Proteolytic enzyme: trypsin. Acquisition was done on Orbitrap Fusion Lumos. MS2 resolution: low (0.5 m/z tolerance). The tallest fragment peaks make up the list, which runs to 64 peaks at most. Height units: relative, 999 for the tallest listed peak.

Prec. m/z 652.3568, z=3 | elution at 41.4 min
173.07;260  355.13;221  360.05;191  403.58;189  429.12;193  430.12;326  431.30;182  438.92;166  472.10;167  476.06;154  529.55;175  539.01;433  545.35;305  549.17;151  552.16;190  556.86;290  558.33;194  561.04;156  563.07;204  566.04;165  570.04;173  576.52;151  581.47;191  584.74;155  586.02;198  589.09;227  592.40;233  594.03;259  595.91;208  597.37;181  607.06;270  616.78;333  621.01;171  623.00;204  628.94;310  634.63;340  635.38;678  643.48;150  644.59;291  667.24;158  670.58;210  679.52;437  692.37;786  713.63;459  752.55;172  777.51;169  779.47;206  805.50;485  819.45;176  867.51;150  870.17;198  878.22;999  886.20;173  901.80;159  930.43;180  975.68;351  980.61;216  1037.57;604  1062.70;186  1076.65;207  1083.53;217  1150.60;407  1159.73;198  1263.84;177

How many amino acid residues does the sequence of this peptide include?
It contains 17 residues.

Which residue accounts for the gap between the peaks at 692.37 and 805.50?
With a residue mass of 113.08, leucine or isoleucine (L/I) matches the gap of 113.13.

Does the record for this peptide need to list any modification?
Negative.

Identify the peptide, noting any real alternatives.
SIDDVHEALGIIFEKLR
Est. probability: 99%

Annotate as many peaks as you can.
a2 at 173.07, y4 at 545.35, b15^3+ at 556.86, y15^3+ at 586.02, b6 at 667.24, y5 at 692.37, y12^2+ at 713.63, y6 at 805.50, b8 at 867.51, y15^2+ at 878.22, y8 at 975.68, b9 at 980.61, b10 at 1037.57, b11 at 1150.60, y10 at 1159.73, b12 at 1263.84

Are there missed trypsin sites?
No cut occurred after K15, so the count is 1.

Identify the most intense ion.
m/z 878.22: y15^2+, the last 15 residues (DDVHEALGIIFEKLR), charge 2+.

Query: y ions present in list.
y4, y5, y6, y8, y10, y12 and y15.